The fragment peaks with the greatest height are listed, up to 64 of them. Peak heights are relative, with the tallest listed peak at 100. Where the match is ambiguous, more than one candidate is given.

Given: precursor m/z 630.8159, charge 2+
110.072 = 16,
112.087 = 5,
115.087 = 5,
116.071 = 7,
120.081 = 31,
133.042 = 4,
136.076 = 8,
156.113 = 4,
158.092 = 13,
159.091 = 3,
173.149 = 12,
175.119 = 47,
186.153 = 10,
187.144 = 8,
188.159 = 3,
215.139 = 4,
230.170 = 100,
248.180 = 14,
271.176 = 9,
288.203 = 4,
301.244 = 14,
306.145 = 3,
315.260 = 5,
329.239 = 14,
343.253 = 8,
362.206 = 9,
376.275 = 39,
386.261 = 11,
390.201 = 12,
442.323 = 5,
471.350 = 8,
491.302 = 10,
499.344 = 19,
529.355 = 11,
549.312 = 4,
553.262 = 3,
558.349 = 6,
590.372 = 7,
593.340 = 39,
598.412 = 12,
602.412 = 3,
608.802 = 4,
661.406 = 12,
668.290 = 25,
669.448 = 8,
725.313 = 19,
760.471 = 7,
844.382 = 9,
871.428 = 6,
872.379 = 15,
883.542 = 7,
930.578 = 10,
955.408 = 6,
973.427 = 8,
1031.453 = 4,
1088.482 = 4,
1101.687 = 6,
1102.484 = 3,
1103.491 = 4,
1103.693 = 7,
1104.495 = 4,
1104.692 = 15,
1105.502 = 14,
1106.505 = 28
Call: [+229.1629]-C[+57.0215]YDGFTLR (confidence 0.99)
Matched intensity: 48% | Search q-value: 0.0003 | Protein: Complement factor B (CFB, A0A8C0RS56) | Residues: 161-168 | Organism: Canis lupus
Peak assignments: 175.119: y1; 288.203: y2; 593.340: y5; 871.428: y7; 390.201: b1; 553.262: b2; 668.290: b3; 725.313: b4; 872.379: b5; 973.427: b6; 158.092: y1-NH3; 271.176: y2-NH3; 955.408: b6-H2O; 362.206: a1; 844.382: a5; 306.145: internal-GFT; 112.087: imm R-NH3; 120.081: imm F; 133.042: imm C(cam); 136.076: imm Y; 230.170: cleaved tag
Probable co-eluting peptide: [+229.1629]-VGLVAVDK[+229.1629] (2+, m/z 629.91): 376.275: y1; 386.261: b2; 491.302: y2; 499.344: b3; 590.372: y3; 598.412: b4; 661.406: y4; 669.448: b5; 760.471: y5; 883.542: b7; 930.578: y7

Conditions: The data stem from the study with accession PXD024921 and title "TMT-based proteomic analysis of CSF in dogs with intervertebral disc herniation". The sample was prepared from Canis lupus familiaris. The study profiles cerebrospinal fluid proteins in dogs with intervertebral disc herniation and in healthy control dogs, to find disease-related proteins and pathways. Nine affected and six healthy dogs were labelled with TMT 10-plex across two multiplexed experiments, each including a pooled internal standard. Metabolomics was done separately. The sample: material: cerebrospinal fluid; multiplexed groups: intervertebral disc herniation and healthy control, with pooled internal standard. Protease used: trypsin. Instrument: Q Exactive Plus.